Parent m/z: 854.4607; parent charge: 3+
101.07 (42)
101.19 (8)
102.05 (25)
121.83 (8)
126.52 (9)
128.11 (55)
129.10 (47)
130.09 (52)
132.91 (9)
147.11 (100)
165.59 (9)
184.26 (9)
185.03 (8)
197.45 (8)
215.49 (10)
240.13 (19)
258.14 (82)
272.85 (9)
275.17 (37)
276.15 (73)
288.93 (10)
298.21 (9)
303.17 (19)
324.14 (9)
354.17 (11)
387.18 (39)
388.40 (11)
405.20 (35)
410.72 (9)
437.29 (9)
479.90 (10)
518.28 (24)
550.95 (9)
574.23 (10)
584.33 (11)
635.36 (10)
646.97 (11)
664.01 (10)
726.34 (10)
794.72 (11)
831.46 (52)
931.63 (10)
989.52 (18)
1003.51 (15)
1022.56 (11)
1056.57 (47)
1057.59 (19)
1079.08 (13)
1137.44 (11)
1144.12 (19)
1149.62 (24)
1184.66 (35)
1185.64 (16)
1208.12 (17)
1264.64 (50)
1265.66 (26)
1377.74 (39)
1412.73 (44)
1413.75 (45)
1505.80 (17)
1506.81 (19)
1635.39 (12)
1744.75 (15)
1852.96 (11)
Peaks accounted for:
mz,ion
101.07,immonium Q
102.05,immonium E
128.11,a1
129.10,y1-H2O
130.09,y1-NH3
147.11,y1
258.14,y2-H2O
275.17,a2
276.15,y2
303.17,b2
354.17,int(PQQ)
387.18,y3-H2O
405.20,y3
518.28,y4
831.46,b7
1022.56,b17++
1056.57,b9
1079.08,b18++
1149.62,y9
1184.66,b10
1208.12,b20++
1264.64,y10
1377.74,y11
1412.73,b12
1505.80,y12
1506.81,y12 13C
Candidate peptides: {"[Acetyl]-LFTIRGTPQQIDYARQLIEEK": "99%"}
Elemental formula: C115H185N31O35; Theoretical neutral mass: 2560.3649 Da; Precursor error: -1.8 ppm; Explained intensity: 68%; Protein: Far upstream element-binding protein 1 (FUBP1, Q96AE4); Neutral mass: 2560.360 Da; Stretches of unproven order: L1-F2, T3-T7, P8-Q9, Y13-L17

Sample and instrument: The specimen is from Homo sapiens. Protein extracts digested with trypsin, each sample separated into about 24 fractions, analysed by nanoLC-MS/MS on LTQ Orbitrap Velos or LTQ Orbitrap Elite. Proteolysis was carried out with trypsin. Precursors were fragmented using HCD.